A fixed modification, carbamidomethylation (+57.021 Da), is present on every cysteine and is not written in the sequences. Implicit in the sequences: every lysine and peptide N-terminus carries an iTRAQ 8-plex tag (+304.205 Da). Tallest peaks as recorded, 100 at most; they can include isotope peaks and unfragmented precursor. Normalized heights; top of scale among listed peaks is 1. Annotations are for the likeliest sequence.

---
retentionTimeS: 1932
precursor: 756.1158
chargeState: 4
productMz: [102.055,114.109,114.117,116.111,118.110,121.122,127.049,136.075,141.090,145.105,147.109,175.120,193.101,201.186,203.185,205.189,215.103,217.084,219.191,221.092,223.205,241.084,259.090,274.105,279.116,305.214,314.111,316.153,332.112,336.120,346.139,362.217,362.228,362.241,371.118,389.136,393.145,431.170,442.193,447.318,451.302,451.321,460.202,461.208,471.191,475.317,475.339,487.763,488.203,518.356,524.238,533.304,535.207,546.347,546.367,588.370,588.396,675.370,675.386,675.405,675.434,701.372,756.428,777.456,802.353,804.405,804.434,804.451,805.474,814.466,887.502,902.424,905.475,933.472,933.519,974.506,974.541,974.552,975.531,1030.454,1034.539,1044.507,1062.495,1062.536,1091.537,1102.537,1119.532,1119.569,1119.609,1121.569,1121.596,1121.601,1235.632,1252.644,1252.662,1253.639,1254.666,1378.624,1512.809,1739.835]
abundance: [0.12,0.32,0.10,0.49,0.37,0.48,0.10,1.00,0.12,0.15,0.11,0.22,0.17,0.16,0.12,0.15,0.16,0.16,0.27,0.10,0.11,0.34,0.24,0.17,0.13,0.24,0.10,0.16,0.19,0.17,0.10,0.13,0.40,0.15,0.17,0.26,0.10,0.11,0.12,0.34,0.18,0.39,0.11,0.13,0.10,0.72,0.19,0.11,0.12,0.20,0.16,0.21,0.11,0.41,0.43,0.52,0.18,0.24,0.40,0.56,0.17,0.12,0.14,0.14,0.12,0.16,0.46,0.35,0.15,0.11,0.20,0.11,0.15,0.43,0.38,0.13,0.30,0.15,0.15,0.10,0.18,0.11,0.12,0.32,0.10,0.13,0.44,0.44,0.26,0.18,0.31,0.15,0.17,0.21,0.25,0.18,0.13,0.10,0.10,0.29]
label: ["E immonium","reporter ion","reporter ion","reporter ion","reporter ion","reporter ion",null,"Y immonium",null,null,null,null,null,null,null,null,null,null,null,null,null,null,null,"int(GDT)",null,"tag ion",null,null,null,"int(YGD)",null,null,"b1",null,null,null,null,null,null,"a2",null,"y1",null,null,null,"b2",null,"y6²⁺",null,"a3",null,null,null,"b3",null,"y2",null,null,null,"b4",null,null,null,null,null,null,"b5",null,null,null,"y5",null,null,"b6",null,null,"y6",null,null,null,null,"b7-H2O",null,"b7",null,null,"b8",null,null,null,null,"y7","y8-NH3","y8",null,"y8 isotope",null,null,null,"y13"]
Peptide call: GLAEEEEGYGDTDVMFSGNQHK
Reliability: confident
Cleavages seen: 15 of 21 | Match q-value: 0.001 | Protein match: IF rod domain-containing protein (SYNM, A0ABI7WH75) | Position in protein: 785-806

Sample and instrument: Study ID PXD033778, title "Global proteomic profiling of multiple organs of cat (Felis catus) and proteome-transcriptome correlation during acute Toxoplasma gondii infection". Species: Felis catus. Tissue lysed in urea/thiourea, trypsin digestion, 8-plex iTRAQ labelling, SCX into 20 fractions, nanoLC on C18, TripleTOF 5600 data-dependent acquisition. Sample conditions: time: 7 days post-infection. The protease here was trypsin. Acquisition was done on TripleTOF 5600.